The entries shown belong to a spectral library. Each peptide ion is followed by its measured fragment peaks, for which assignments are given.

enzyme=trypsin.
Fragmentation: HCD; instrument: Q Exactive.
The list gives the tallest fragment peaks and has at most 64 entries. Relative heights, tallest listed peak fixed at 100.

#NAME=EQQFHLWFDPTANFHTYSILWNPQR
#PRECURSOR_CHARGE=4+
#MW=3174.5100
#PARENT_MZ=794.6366
# m/e;rel_int;annotation
240.10;22;b2-H2O
258.11;10;b2
263.10;14;int(FD)
285.14;11;int(FH)
300.17;8;int(LW)
303.18;18;y2
305.18;17;
368.16;18;b3-H2O
383.21;15;y3-NH3
398.22;9;int(FHL)
400.23;68;y3
416.26;18;
462.23;9;
497.25;9;y4-NH3
514.28;60;y4
525.37;23;
542.35;15;
543.38;70;
624.29;12;
643.40;10;
652.29;31;b5-H2O
668.32;9;int(PTANFH)
670.30;11;b5
699.34;12;
700.35;100;y5
718.73;8;
744.44;12;
748.34;8;
751.36;9;
765.37;34;b6-H2O
783.38;19;b6
813.44;47;y6
831.47;29;
874.44;10;
923.46;10;
924.46;12;y15^2+
926.53;13;y7
951.45;28;b7-H2O
960.51;36;
963.98;12;y16-H2O^2+
969.45;13;b7
970.47;9;
972.99;38;y16^2+
993.55;10;
1001.45;9;
1013.56;26;y8
1029.57;12;
1031.02;11;
1071.55;10;
1077.59;28;
1088.57;32;
1098.53;8;b8-H2O
1099.51;8;b8-NH3
1107.50;8;
1108.00;16;
1114.54;9;
1116.51;17;b8
1176.62;24;y9
1201.66;15;
1213.55;28;b9-H2O
1231.55;17;b9
1277.67;37;y10
1329.71;11;
1414.74;17;y11
END
Confidence in the match: confident

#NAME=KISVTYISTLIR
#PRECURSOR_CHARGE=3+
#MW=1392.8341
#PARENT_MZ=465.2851
# m/e;rel_int;annotation
116.07;4;
119.05;2;
129.10;9;
136.08;54;imm Y
143.08;3;
156.11;2;
158.09;3;y1-NH3
161.09;3;int(ST-CO)
167.12;2;
175.12;18;y1
185.13;3;
187.11;2;int(SV)
187.14;2;int(TL-CO)
189.09;3;int(ST)
197.16;3;
199.18;2;int(LI-CO)
201.12;3;int(IS)
214.19;3;a2
215.14;2;int(TL)
227.18;2;int(LI)
237.12;3;
247.14;5;
249.16;4;
256.17;2;b5-H2O^2+
270.14;2;int(SVT-H2O)
271.18;8;y2-NH3
282.18;1;
284.16;6;int(IST-H2O)
286.18;2;y5-H2O^2+
288.15;3;int(SVT)
288.20;11;y2
302.17;2;int(IST)
377.26;4;
384.26;2;y3-NH3
400.29;2;a4
401.29;20;y3
428.29;5;b4
433.21;7;
451.22;5;int(SVTY)
478.30;1;
483.33;1;
493.31;2;
501.34;2;a5
502.33;24;y4
511.32;10;b5-H2O
529.33;11;b5
545.34;2;
553.35;17;
559.35;1;
564.30;2;
571.36;4;y5-H2O
572.35;3;
589.37;100;y5
593.33;2;
646.39;3;
656.38;2;
664.40;9;a6
666.43;3;
674.39;11;b6-H2O
692.40;28;b6
694.41;2;
702.45;14;y6
805.48;3;b7
865.51;2;y7
END
Confidence in the match: confident